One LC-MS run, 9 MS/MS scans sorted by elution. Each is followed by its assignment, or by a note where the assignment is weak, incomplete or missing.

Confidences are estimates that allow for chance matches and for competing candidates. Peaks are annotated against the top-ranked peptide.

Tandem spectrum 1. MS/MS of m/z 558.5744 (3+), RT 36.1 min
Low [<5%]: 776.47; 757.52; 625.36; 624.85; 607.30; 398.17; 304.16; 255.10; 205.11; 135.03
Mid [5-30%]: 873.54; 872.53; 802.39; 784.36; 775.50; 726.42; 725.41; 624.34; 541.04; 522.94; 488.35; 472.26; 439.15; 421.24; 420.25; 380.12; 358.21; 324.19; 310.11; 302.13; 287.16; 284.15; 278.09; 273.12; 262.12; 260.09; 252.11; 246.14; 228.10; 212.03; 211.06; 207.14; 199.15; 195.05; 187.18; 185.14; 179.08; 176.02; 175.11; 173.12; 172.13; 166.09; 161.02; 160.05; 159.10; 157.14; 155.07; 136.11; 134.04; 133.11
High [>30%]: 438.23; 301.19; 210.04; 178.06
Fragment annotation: 438.23 is y4, 624.34 is y5 +W, 725.41 is y6 +T, 872.53 is y7 +F, 472.26 is b4, 802.39 is b8, 187.18 is y2-NH3, 420.25 is y4-H2O, 607.30 is y5-NH3, 784.36 is b8-H2O, 273.12 is a2, 284.15 is y3-NH3 or b2-NH3, 301.19 is y3 or b2, 136.11 is imm Y, 159.10 is imm W, 439.15 is y4 13C, 726.42 is y6 13C
Plausible peptides:
1) YHGNAGDSFTWHN[Ammonia-loss]GK, low, 50%
Observed mass: 1672.701 Da

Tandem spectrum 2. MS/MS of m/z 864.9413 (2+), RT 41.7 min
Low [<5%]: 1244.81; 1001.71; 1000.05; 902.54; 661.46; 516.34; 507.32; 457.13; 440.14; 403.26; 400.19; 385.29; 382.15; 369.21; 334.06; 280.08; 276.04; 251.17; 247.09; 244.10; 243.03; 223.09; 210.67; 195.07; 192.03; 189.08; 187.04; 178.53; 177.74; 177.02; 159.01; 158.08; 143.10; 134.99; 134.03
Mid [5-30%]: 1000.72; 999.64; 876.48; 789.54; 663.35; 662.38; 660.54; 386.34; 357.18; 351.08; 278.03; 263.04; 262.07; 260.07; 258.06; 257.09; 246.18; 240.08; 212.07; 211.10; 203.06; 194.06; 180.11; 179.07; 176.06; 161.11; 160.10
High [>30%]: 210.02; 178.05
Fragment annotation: 403.26 is y3 +QQK, 516.34 is y4 +L, 660.54 is y6 +GS, 789.54 is y7 +E, 902.54 is y8 +L, 999.64 is y9 +P, 1244.81 is y12 +SSA, 357.18 is b3 +IDQ, 385.29 is y3-H2O, 386.34 is y3-NH3, 212.07 is b2-NH3, 661.46 is y6 13C
Plausible peptides:
1) IDQQSSAPLEGSLQQK, fairly high, 90%
Chemical formula: C72H121N21O28
Observed mass: 1727.868 Da
Specificity: one end was not made by the enzyme

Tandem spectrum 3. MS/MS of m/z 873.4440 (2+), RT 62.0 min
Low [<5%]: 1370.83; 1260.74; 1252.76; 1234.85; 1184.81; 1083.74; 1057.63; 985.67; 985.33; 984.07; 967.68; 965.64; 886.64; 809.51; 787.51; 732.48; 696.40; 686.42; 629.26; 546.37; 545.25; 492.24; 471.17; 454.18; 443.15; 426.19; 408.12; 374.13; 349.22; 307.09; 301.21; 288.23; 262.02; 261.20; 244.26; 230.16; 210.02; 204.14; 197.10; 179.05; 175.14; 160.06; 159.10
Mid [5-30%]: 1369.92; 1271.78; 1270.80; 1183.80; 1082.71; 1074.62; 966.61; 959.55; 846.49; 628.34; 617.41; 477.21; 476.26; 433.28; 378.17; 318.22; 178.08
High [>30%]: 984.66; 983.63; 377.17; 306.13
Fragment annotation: 175.14 is y1 +R, 686.42 is y6, 787.51 is y7 +T, 886.64 is y8 +V, 983.63 is y9 +P, 1082.71 is y10 +V, 1183.80 is y11 +T, 1270.80 is y12 +S, 1369.92 is y13 +V, 159.10 is b1 +[Carbamyl]-D, 306.13 is b2 +F, 377.17 is b3 +A, 476.26 is b4 +V, 959.55 is b9, 965.64 is y9-H2O, 966.61 is y9-NH3, 1252.76 is y12-H2O, 545.25 is b5-H2O, 349.22 is a3, 378.17 is b3 13C, 477.21 is b4 13C, 967.68 is y9-NH3 13C, 1083.74 is y10 13C, 1184.81 is y11 13C, 1271.78 is y12 13C, 1370.83 is y13 13C
Plausible peptides:
1) [Carbamyl]-DFAVSTVPVTSSSHLR, fairly high, 90%
Chemical formula: C75H120N22O26
Observed mass: 1744.873 Da

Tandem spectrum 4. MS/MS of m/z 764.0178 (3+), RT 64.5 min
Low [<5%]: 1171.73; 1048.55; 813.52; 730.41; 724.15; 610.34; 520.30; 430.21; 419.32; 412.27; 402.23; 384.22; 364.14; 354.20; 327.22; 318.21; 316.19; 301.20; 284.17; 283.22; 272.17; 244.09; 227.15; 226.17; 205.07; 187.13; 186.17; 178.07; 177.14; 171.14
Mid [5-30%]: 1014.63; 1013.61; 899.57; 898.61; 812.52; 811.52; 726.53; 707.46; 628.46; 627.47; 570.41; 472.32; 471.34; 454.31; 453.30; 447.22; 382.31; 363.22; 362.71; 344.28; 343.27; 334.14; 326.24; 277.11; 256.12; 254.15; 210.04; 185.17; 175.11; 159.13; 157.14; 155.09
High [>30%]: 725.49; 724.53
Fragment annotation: 175.11 is y1 +R, 343.27 is y3 +PA, 471.34 is y4 +Q, 570.41 is y5 +V, 627.47 is y6 +G, 724.53 is y7 +P, 362.71 is y7^2, 811.52 is y8 +S, 898.61 is y9 +S, 1013.61 is y10 +N[Deamidated], 1171.73 is y12 +GT, 171.14 is b2 +IG, 318.21 is b3 +F, 447.22 is b4 +E, 1048.55 is b9, 157.14 is y1-H2O, 326.24 is y3-NH3, 453.30 is y4-H2O, 454.31 is y4-NH3, 707.46 is y7-NH3, 730.41 is b6-NH3, 419.32 is a4, 159.13 is imm W, 472.32 is y4 13C, 628.46 is y6 13C, 725.49 is y7 13C, 812.52 is y8 13C, 899.57 is y9 13C, 1014.63 is y10 13C
Plausible peptides:
1) IGFEWNEDGAGTN[Deamidated]SSPGVQPAR, fairly high, 90%
Chemical formula: C98H144N28O36
Observed mass: 2289.032 Da

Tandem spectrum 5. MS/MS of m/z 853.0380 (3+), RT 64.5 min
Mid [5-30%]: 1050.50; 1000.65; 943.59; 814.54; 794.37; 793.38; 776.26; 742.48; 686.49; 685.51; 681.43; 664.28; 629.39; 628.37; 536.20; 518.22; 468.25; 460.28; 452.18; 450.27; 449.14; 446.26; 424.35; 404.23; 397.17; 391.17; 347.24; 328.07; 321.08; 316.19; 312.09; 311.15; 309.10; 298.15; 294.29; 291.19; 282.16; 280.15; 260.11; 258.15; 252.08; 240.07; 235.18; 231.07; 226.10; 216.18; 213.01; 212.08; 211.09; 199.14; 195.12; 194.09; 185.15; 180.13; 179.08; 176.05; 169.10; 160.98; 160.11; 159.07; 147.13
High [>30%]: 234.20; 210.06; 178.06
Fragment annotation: 147.13 is y1 +K, 234.20 is y2 +S, 347.24 is y3 +I, 460.28 is y4 +L, 628.37 is y6 +PA, 685.51 is y7 +G, 814.54 is y8 +E, 1000.65 is y9 +E[Carbamidomethyl], 321.08 is b2 +C[Carbamidomethyl]C[Carbamidomethyl], 449.14 is b3 +Q, 536.20 is b4 +S, 664.28 is b5 +Q, 793.38 is b6 +E, 1050.50 is b8 +QE, 216.18 is y2-H2O, 518.22 is b4-H2O, 776.26 is b6-NH3, 686.49 is y7 13C, 794.37 is b6 13C
Plausible peptides:
1) C[Carbamidomethyl]C[Carbamidomethyl]QSQEQEVC[Carbamidomethyl]FTE[Carbamidomethyl]EGPALISK, low, 55%
2) C[Carbamidomethyl]C[Carbamidomethyl]QSQEQE[Carbamidomethyl]VC[Carbamidomethyl]FTEEGPALISK, very low, 10%
3) C[Carbamidomethyl]C[Carbamidomethyl]QSQEQEVC[Carbamidomethyl]FTEE[Carbamidomethyl]GPALISK, very low, 5%
Observed mass: 2556.092 Da

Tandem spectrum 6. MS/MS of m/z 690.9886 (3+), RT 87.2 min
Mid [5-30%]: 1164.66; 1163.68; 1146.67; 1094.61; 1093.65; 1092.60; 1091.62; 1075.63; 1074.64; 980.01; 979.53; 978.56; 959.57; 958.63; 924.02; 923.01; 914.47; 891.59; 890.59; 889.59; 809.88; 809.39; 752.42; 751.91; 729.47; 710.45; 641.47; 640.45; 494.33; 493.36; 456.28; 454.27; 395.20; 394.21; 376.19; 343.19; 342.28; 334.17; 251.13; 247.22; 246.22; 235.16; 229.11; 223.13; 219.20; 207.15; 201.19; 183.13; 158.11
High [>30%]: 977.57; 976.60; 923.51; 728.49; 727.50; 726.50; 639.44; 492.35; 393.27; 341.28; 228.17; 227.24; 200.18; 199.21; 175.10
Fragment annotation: -
Plausible peptides: no peptide assigned
Observed mass: 2069.944 Da

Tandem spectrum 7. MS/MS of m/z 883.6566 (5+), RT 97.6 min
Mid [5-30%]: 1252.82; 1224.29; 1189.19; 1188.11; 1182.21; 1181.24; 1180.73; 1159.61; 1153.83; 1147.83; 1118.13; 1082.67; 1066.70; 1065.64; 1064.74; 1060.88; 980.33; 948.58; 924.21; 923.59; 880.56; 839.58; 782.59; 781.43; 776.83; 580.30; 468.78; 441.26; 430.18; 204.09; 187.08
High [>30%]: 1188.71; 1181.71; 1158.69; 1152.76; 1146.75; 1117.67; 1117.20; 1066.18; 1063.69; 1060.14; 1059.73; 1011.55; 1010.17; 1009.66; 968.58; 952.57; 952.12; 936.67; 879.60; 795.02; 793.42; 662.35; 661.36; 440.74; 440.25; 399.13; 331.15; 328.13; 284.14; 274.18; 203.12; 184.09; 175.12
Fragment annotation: 175.12 is y1 +R, 782.59 is y6, 879.60 is y7 +P, 1146.75 is y10 +PGL, 1059.73 is y18^2, 1152.76 is y20^2 +AD, 1188.11 is y21^2 +A, 203.12 is b2 +AM, 274.18 is b3 +A, 839.58 is b8, 468.78 is b9^2 +P, 1082.67 is b21-H2O^2 or y29^3, 880.56 is y7 13C, 1147.83 is y10 13C
Plausible peptides:
1) AMAVLTDHPYASLTLPD[Carbamidomethyl]DAAADC[Carbamidomethyl]LFLRPGQPGLPPFLLHR, very low, 10%
2) AMAVLTDHPYASLTLPDD[Carbamidomethyl]AAADC[Carbamidomethyl]LFLRPGQPGLPPFLLHR, very low, 10%
3) AMAVLTDH[Carbamidomethyl]PYASLTLPDDAAADC[Carbamidomethyl]LFLRPGQPGLPPFLLHR, very low, 10%
4) [Carbamidomethyl]-AMAVLTDHPYASLTLPDDAAADC[Carbamidomethyl]LFLRPGQPGLPPFLLHR, very low, 5%
Observed mass: 4413.247 Da

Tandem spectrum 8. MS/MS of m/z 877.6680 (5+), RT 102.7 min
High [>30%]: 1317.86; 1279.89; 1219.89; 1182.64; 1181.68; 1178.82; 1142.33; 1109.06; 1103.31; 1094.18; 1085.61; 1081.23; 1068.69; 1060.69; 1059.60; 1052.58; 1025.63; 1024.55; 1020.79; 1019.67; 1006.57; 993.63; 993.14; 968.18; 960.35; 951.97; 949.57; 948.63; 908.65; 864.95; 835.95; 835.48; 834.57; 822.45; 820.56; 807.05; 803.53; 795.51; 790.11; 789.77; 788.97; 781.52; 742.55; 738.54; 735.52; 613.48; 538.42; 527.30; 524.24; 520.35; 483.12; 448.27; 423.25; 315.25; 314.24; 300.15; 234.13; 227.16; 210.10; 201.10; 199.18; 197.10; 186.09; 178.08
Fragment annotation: 234.13 is y2 +SK, 448.27 is y4 +LT, 735.52 is y7 +STV, 834.57 is y8 +V, 948.63 is y9 +N, 1019.67 is y10 +A, 1279.89 is y12 +FL, 227.16 is b2 +LL, 314.24 is b3 +S, 538.42 is b5 +HS, 483.12 is b9^2, 820.56 is b14^2, 1094.18 is b19^2, 199.18 is a2, 1020.79 is y10 13C
Plausible peptides:
1) LLSHSLLVTLAC[Carbamidomethyl]H[Carbamidomethyl]HPSDFTPAVHASLDKFLANVSTVLTSK, very low, 15%
2) LLSHSLLVTLAC[Carbamidomethyl]HH[Carbamidomethyl]PSDFTPAVHASLDKFLANVSTVLTSK, very low, 15%
Observed mass: 4383.304 Da

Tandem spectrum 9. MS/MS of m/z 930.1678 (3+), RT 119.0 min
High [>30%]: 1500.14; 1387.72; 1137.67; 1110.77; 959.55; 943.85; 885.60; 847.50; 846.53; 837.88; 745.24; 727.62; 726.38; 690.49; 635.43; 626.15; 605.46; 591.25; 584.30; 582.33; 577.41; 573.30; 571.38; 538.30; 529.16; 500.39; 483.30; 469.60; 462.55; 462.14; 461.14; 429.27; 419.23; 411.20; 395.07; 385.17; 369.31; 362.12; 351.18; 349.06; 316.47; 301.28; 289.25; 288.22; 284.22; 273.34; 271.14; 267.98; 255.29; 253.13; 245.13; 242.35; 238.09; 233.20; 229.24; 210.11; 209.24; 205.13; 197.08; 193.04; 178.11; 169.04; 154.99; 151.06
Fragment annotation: 288.22 is y2 +LR, 500.39 is y4 +PD, 571.38 is y5 +A, 846.53 is y7 +FQ, 959.55 is y8 +L, 349.06 is b2 +[Carbamidomethyl]-YQ, 462.14 is b3 +L, 577.41 is b4 +D, 690.49 is b5 +L, 193.04 is a1, 847.50 is y7 13C
Plausible peptides:
1) [Carbamidomethyl]-YQLDLVATLSQLGLQELFQAPDLR, low, 40%
Observed mass: 2787.482 Da

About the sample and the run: Digestion was done with trypsin. Frag. method: HCD. Fragment masses are of low resolution, good to about 0.5 m/z.